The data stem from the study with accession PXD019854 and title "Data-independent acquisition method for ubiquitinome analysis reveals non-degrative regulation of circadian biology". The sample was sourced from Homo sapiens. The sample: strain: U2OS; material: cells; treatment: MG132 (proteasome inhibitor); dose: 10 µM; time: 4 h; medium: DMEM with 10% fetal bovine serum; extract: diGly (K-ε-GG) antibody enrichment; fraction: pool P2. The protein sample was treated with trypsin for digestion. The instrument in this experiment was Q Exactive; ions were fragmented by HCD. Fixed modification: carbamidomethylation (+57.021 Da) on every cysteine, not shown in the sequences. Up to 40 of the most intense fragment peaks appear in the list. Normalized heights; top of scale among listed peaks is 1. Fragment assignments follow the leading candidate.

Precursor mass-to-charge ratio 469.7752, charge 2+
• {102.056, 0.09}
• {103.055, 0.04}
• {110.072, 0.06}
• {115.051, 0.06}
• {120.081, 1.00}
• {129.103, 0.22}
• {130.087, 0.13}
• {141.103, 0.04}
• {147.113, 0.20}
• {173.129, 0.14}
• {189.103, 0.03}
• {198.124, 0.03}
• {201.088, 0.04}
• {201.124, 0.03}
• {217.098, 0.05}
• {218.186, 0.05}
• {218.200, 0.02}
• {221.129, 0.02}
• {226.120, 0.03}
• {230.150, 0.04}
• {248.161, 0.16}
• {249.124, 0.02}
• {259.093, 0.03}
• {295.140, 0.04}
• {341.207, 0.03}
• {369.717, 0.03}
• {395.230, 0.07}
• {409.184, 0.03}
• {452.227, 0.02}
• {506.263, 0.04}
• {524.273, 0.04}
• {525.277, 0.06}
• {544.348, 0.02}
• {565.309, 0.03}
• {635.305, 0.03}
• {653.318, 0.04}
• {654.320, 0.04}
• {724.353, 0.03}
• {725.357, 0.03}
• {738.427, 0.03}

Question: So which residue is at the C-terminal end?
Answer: That is lysine (K).

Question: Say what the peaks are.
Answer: y(1) 147.113, y(5) 544.348, y(6)^2+ 341.207, y(7) 738.427, y(7)^2+ 369.717, b(2) 201.124, b(5) 452.227, b(6) 565.309, y(1)-H2O 129.103, y(1)-NH3 130.087, b(4)-H2O^2+ 189.103, a(2) 173.129, a(3) 230.150, imm. H 110.072

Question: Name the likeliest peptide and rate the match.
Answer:
- SLGHGLINK: 0.99

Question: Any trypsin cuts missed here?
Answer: Count: 0.

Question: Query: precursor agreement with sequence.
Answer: Taking 469.7745 as the calculated m/z, the error equals +1.4 ppm.